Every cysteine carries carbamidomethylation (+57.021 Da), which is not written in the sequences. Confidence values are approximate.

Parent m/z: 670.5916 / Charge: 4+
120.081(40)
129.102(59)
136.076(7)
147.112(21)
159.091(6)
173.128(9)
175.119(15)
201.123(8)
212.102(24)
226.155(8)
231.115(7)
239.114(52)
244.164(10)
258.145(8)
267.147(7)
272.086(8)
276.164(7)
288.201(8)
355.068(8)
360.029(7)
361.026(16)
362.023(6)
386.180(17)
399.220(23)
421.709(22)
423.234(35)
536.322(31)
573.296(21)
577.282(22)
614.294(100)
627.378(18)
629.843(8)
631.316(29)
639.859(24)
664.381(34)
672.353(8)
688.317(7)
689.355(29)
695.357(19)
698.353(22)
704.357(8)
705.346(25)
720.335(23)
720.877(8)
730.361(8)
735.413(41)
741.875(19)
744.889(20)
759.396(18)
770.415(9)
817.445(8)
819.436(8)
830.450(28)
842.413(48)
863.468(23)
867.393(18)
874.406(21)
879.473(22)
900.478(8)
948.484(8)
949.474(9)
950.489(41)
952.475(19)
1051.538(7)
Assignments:
- y1, 175.12
- y2, 276.16
- y3, 423.23
- y4, 536.32
- y5, 664.38
- y6, 735.41
- y7, 863.47
- y8, 950.49
- b2, 239.11
- b3, 386.18
- b5, 614.29
- imm. F, 120.08
Proposed peptides:
- THFLDPKLMKEEQMSQAQLFTR with an M+1 precursor (90%)
Mods: none | Monoisotopic mass: 2677.3356 Da | Organism: Homo sapiens | Precursor neutral mass: 2678.337 Da (M+1 peak) | Residues whose order the peaks leave open: T1-H2, L4-D5, P6-M14

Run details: Sampled organism(s): Homo sapiens. Cleavage enzyme: trypsin. Which fragmentation method? HCD.